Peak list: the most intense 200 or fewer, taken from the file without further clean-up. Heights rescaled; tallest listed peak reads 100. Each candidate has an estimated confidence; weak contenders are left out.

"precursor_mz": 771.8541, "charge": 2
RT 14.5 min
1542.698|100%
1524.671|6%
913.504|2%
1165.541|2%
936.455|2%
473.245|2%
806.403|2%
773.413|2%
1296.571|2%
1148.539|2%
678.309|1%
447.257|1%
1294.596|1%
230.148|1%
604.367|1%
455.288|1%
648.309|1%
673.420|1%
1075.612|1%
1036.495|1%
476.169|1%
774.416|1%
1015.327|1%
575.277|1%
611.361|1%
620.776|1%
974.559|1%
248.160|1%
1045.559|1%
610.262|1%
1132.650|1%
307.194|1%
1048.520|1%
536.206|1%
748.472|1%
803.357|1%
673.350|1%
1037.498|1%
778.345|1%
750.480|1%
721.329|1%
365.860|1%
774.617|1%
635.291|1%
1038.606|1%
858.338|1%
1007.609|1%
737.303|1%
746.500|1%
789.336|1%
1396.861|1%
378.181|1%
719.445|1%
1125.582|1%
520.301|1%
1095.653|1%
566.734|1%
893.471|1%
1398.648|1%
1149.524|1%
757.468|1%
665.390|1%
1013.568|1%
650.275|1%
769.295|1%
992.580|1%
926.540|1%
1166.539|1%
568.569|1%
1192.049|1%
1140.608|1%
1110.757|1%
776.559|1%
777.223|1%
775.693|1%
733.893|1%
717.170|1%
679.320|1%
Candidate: TFEETEKWEDTK, probable
Modifications: none | Formula: C68H99N15O26 | Mass error: +3.3 ppm | Intensity explained: 70% | Precursor neutral mass: 1541.694 Da
Explained peaks: 248.160 (y2), 678.309 (y5), 806.403 (y6), 1036.495 (y8), 1165.541 (y9), 1294.596 (y10), 721.329 (y11^2+), 737.303 (b6), 230.148 (y2-H2O), 1542.698 (precursor), 1037.498 (y8 isotope), 1166.539 (y9 isotope)

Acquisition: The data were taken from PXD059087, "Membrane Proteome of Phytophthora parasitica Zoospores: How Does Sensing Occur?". The sample is from Phytophthora nicotianae. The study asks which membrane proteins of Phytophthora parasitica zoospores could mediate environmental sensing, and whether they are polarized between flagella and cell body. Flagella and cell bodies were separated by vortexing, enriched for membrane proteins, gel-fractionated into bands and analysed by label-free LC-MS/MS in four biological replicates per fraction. Sample conditions: material: zoospore flagella membrane fraction; time: zoospore stage; medium: V8 liquid medium, then 2% water agar for 7 days, zoospores released in water; extract: membrane-enriched (Mem-PER), SDS-PAGE gel band in-gel tryptic digest. Proteins were proteolysed with trypsin. Data were collected on timsTOF Pro.